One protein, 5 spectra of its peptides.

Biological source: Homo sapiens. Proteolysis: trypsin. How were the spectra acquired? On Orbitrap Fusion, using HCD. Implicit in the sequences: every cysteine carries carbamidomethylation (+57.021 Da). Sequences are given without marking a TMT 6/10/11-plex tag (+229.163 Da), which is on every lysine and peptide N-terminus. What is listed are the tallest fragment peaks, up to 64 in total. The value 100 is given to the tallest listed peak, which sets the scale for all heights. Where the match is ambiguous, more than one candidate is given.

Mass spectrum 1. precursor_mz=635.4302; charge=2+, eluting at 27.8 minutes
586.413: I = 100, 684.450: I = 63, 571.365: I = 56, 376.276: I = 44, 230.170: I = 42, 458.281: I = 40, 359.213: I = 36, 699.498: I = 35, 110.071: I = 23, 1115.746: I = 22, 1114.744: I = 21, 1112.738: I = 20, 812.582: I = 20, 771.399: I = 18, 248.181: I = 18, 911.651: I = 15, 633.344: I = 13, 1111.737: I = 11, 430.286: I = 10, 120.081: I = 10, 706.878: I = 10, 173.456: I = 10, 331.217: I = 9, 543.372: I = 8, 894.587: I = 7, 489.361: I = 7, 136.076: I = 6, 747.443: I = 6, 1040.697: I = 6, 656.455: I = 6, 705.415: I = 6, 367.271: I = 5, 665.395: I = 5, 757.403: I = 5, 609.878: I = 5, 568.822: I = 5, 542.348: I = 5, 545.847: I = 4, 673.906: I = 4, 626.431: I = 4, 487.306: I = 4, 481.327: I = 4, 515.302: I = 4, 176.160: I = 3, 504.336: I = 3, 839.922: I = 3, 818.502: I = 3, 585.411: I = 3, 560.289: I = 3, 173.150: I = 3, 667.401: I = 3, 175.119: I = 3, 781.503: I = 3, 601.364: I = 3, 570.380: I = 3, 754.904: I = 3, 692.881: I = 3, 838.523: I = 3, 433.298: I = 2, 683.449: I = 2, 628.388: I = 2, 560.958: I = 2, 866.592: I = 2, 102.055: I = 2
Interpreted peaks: 586.413: y3, 684.450: b4, 571.365: b3, 376.276: y1, 230.170: tag ion, 458.281: b2, 359.213: b1, 699.498: y4, 812.582: y5, 911.651: y6, 430.286: a2, 331.217: a1, 543.372: a3, 894.587: b6, 489.361: y2, 656.455: a4, 626.431: p-H2O++, 781.503: b5, 866.592: a6, 102.055: imm(E)
Sequence: EVILPIK
Estimated probability: 0.99

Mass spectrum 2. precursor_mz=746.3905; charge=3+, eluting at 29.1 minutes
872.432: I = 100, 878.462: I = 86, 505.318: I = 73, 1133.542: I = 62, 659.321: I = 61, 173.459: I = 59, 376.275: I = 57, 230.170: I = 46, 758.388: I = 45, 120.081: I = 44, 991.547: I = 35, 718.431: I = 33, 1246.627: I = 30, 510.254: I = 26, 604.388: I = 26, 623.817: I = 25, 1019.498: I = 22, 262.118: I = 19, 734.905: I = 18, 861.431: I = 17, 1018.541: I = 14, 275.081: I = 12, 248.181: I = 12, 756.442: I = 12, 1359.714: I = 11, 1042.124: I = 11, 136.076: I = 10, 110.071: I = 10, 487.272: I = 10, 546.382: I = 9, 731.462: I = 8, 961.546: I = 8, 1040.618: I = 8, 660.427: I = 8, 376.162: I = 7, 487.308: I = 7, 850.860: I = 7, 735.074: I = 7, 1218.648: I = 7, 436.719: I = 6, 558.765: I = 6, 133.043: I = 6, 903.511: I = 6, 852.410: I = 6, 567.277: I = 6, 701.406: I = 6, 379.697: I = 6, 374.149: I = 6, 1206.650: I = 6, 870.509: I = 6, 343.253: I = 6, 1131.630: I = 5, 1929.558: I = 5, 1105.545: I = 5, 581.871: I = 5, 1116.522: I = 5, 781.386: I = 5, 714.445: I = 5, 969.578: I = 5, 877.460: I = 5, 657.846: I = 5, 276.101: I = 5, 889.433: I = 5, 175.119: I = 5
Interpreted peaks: 872.432: b6, 878.462: y5, 505.318: y2, 1133.542: b8, 659.321: b4, 376.275: y1, 230.170: tag ion, 758.388: b5, 120.081: imm(F), 991.547: y6, 718.431: y4, 1246.627: b9, 604.388: y3, 1019.498: b7, 262.118: internal NF, 861.431: y5-NH3, 275.081: internal CN, 1359.714: b10, 487.272: b2, 376.162: internal NFN, 487.308: y2-H2O, 133.043: imm(C(cam)), 701.406: y4-NH3, 374.149: internal CNV, 1105.545: a8, 1116.522: b8-NH3
Sequence: QEGDVNFNLICNVEK
Estimated probability: 0.99

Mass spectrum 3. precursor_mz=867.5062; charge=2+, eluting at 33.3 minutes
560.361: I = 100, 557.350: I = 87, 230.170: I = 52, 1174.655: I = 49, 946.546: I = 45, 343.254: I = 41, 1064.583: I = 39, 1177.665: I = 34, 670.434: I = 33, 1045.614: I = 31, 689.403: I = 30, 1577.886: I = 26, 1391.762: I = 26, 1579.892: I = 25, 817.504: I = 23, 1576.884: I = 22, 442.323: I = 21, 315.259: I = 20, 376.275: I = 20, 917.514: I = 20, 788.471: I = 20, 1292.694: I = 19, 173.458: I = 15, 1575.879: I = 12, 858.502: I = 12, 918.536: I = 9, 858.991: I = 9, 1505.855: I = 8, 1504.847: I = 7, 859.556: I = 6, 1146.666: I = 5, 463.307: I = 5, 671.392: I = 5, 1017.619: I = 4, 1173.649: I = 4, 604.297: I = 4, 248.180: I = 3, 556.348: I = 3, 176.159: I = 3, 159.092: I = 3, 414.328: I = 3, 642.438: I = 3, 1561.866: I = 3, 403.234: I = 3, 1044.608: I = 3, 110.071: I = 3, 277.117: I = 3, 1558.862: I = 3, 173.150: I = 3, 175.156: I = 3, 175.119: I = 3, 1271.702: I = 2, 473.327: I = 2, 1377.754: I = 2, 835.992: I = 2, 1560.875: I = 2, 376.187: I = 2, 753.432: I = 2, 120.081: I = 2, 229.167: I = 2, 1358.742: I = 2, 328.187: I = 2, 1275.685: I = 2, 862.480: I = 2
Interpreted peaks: 560.361: y3, 557.350: b3, 230.170: tag ion, 1174.655: b8, 946.546: b6, 343.254: b1, 1064.583: y7, 1177.665: y8, 670.434: b4, 1045.614: b7, 689.403: y4, 1391.762: y10, 817.504: b5, 442.323: b2, 315.259: a1, 376.275: y1, 917.514: y6, 788.471: y5, 1292.694: y9, 858.502: p-H2O++, 858.991: p-NH3++, 1146.666: a8, 463.307: y2, 671.392: y4-H2O, 1017.619: a7, 414.328: a2, 642.438: a4, 277.117: internal FE, 1271.702: b9, 376.187: internal DIF, 120.081: imm(F), 1358.742: b10, 328.187: internal VDI
Sequence: IVDIFEVEPSK
Estimated probability: 0.99

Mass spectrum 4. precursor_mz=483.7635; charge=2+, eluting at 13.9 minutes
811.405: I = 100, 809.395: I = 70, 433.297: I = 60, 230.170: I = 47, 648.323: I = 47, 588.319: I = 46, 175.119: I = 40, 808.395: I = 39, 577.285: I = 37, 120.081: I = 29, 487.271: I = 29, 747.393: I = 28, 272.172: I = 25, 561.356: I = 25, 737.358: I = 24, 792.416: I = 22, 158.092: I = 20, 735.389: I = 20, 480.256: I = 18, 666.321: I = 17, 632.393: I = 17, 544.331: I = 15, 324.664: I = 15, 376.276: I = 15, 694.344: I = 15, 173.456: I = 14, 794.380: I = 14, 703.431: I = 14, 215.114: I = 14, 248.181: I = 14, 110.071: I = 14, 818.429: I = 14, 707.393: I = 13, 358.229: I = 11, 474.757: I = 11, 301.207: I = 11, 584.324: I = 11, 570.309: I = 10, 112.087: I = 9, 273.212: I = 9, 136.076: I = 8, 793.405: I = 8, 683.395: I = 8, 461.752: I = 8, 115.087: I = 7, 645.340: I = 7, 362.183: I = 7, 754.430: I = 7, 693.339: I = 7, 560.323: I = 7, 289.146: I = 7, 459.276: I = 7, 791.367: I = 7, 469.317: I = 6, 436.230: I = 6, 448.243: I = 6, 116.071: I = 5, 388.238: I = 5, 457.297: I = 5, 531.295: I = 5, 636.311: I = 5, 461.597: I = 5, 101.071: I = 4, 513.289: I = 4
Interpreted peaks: 230.170: tag ion, 588.319: b4, 175.119: y1, 120.081: imm(F), 487.271: b3, 792.416: b6, 158.092: y1-NH3, 735.389: b5, 480.256: y4, 666.321: y6, 215.114: y2-NH3, 707.393: a5, 358.229: b2, 474.757: p-H2O++, 301.207: b1, 570.309: b4-H2O, 112.087: imm(R-NH3), 273.212: a1, 362.183: y3-NH3, 560.323: a4, 459.276: a3
Sequence: AGETFGR
Estimated probability: 0.99

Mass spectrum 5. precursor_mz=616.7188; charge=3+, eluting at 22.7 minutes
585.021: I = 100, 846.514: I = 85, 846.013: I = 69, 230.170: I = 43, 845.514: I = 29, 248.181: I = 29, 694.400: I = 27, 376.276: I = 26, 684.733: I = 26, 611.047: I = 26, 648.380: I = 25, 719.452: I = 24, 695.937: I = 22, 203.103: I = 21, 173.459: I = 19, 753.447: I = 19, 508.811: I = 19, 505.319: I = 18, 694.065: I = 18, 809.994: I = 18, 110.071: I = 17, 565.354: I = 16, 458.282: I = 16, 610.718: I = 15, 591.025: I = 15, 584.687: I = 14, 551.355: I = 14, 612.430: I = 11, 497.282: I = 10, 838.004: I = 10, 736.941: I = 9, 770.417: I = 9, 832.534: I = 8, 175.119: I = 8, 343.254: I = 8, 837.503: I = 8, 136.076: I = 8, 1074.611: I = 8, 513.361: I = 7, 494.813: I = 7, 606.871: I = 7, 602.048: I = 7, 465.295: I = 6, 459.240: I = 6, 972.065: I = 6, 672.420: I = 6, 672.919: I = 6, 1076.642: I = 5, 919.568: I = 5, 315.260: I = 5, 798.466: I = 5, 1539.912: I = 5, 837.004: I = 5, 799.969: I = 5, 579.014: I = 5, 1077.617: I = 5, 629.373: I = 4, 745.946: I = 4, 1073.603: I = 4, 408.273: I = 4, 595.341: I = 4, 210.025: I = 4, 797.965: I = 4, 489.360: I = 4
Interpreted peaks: 230.170: tag ion, 376.276: y1, 611.047: p-NH3+++, 719.452: y4, 695.937: y8++, 753.447: y9++, 508.811: b5++, 505.319: y2, 565.354: b6++, 458.282: b2, 610.718: p-H2O+++, 736.941: b9++, 832.534: y5, 343.254: b1, 606.871: b7-H2O++, 465.295: b4++, 672.420: b8++, 672.919: b8++ isotope, 919.568: y6, 315.260: a1, 408.273: b3++
Sequence: LDKNSLTIEK
Estimated probability: 0.99

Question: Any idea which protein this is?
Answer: Hydrocephalus-inducing protein homolog (HYDIN, Q4G0P3).